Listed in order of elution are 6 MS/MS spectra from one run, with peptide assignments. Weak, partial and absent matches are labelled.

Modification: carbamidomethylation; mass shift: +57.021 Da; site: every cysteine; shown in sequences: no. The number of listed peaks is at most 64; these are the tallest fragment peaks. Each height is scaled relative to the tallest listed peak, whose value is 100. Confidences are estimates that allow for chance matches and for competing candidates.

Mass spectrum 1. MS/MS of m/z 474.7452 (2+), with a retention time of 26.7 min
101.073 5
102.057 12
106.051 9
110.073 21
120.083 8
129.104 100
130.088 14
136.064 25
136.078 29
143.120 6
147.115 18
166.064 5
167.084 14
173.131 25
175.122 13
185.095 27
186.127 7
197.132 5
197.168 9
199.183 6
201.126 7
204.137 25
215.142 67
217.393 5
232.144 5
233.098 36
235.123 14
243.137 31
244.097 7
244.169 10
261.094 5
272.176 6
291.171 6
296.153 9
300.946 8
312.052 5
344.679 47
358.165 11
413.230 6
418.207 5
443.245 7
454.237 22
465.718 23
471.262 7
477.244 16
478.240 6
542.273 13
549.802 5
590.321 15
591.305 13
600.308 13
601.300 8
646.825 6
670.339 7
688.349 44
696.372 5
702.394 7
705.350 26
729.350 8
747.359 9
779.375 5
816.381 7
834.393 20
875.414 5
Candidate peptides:
* IEDIKNES with an M+1 precursor	0.95
Order not shown by the fragments: I4-E7
Peak annotations: 102.06: imm. E; 106.05: y1; 215.14: a2; 243.14: b2; 291.17: b5-H2O++; 358.17: b3; 471.26: internal DIKN; 590.32: y5; 705.35: y6; 816.38: y7-H2O; 834.39: y7

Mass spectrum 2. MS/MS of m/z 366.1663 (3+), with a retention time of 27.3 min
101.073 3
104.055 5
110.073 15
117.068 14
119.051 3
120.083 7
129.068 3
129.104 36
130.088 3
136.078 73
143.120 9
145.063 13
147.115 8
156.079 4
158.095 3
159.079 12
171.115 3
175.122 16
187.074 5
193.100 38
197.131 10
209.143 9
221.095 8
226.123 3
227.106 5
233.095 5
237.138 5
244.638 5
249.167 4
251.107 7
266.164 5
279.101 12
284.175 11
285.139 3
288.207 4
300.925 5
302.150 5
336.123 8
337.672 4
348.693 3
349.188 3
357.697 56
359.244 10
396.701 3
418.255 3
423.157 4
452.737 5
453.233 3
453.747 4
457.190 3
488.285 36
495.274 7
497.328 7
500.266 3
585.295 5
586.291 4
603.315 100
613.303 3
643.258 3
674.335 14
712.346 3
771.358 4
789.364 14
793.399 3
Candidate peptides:
* SGYDAN(+0.98)GFHK	0.95
Order not shown by the fragments: S1-G2, G7-F8
Peak annotations: 110.07: imm. H; 117.07: a2; 120.08: imm. F; 129.10: y1-H2O; 130.09: y1-NH3; 136.08: imm. Y; 145.06: b2; 147.12: y1; 244.64: y4++; 266.16: y2-H2O; 284.18: y2; 302.15: y5++; 336.12: internal GYD; 337.67: y6++; 423.16: b4; 457.19: internal N(+0.98)GFH; 674.34: y6; 771.36: y7-H2O; 789.36: y7

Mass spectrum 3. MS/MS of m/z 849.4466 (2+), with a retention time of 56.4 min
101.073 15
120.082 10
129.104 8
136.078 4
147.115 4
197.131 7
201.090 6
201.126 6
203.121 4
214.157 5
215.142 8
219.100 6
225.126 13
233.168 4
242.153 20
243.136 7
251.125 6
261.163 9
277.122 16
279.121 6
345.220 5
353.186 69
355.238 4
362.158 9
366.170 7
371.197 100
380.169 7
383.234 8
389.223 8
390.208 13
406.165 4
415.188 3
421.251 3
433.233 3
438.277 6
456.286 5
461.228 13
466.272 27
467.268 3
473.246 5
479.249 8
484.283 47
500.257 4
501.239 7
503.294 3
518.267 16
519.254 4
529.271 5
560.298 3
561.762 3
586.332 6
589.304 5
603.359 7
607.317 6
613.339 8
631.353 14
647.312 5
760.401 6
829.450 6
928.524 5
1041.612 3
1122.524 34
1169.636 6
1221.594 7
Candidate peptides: no confident match

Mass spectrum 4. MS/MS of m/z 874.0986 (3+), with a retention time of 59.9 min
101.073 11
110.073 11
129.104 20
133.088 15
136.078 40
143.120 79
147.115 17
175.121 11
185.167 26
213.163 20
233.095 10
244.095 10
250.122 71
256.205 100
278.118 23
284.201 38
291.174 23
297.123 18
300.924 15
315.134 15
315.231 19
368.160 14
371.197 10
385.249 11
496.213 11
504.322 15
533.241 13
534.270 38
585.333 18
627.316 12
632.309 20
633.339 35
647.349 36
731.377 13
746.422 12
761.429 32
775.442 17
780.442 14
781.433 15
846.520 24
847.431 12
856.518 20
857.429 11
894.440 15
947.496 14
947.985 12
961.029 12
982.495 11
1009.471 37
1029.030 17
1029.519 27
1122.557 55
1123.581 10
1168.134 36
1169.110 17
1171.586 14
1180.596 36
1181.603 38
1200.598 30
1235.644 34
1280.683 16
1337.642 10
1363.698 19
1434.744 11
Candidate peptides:
* NYDGLYSIIGWHPTEAYLYTDK with an M+1 precursor	0.60
Peak annotations: 110.07: imm. H; 129.10: y1-H2O; 136.08: imm. Y; 147.12: y1; 250.12: a2; 278.12: b2; 847.43: y14++; 947.50: y16++; 1029.03: y17++; 1171.59: y20++; 1200.60: y10; 1337.64: y11

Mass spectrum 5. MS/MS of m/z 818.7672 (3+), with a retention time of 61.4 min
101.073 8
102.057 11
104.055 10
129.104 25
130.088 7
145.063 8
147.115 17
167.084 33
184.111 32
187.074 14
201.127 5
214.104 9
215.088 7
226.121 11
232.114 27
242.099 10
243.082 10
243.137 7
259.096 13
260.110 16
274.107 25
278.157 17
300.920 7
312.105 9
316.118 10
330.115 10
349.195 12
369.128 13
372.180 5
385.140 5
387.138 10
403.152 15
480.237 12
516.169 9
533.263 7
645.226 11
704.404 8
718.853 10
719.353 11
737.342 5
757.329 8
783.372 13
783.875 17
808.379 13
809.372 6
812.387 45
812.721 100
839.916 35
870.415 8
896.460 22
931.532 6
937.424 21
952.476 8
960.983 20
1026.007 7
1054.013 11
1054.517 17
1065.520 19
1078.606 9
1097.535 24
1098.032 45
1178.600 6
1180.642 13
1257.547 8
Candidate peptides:
* ATAAFVGDDELAIGVLN(+0.98)GAIDHGVK	0.30
* EGTDVSVITYGAM(+15.99)VREALKAAEK	0.20
Different peptides fit this precursor.
Peak annotations (best match): 130.09: y1-NH3; 147.12: y1; 226.12: b3-H2O; 1097.54: y22-NH3++; 1098.03: y22-NH3++ 13C; 1180.64: y12

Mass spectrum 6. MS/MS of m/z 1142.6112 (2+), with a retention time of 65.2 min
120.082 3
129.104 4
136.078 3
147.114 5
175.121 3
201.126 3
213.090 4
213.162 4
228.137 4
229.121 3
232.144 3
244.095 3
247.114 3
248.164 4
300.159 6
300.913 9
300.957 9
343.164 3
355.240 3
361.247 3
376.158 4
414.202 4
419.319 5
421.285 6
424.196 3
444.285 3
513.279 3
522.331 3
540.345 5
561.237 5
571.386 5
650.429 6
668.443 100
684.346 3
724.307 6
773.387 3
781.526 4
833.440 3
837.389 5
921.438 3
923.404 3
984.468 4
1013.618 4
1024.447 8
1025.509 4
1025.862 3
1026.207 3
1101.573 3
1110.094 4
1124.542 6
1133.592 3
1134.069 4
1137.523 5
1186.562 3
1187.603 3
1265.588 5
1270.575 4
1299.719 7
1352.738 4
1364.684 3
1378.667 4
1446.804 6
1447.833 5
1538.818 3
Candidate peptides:
* ADVQM(+15.99)YLFSQAMTIPPLITK with an M+1 precursor	0.99
Order not shown by the fragments: A1-Q4, S9-A11, M12-T13, P16-L17
Peak annotations: 120.08: imm. F; 129.10: y1-H2O; 136.08: imm. Y; 147.11: y1; 228.14: internal VQ; 248.16: y2; 343.16: internal DVQ; 361.25: y3; 414.20: b4; 421.29: internal IPPL; 424.20: internal M(+15.99)YL; 522.33: internal PPLIT; 561.24: b5; 571.39: y5; 650.43: y6-H2O; 668.44: y6; 724.31: b6; 773.39: b7-CH4SO; 781.53: y7; 837.39: b7; 984.47: b8; 1013.62: y9; 1133.59: p-NH3++; 1270.58: b11; 1299.72: y12; 1446.80: y13

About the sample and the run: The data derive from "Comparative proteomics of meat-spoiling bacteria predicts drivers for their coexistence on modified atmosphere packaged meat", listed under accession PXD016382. Conditions of this sample: material: bacterial cells; medium: meat simulation medium; time: exponential growth phase. The proteins underwent trypsin digestion. Instrument = Q Exactive HF-X; fragmentation = HCD.